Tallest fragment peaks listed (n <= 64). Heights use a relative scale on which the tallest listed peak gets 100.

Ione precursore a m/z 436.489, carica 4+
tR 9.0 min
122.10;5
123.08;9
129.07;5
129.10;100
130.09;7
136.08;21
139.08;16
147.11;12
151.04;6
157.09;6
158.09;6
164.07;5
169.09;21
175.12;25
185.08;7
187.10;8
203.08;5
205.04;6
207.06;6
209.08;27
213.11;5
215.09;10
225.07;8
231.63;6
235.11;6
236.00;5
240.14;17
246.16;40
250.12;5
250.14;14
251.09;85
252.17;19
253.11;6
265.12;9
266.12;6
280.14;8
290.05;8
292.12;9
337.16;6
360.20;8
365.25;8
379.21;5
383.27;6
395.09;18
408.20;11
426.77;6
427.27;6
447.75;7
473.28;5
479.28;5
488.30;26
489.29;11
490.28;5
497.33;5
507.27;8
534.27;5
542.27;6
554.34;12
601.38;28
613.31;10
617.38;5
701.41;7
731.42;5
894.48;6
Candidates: {"AAHQVAGTLYNKKDAR": 0.99}
Modifications: none
Bond coverage: 8 of 15
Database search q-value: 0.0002
From protein: D-3-phosphoglycerate dehydrogenase (serA, A0A0K2GHQ9)
Peaks accounted for: y2 (246.16), y1 (175.12), imm. Y (136.08), b4 (408.20), b5 (507.27), b3 (280.14), y7^2 (447.75), y7 (894.48), y1-NH3 (158.09), y5 (617.38), y6 (731.42)

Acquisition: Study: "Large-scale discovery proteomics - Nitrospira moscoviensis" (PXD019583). This one is from Nitrospira moscoviensis. Sample conditions: strain: M-1; genome: NZ_CP011801.1; material: cells; medium: NOB mineral salts medium with nitrite; setting: membrane bioreactor, steady state; extract: membrane protein fraction (DDM solubilised). Proteolysis was carried out with trypsin. The data come from Q Exactive.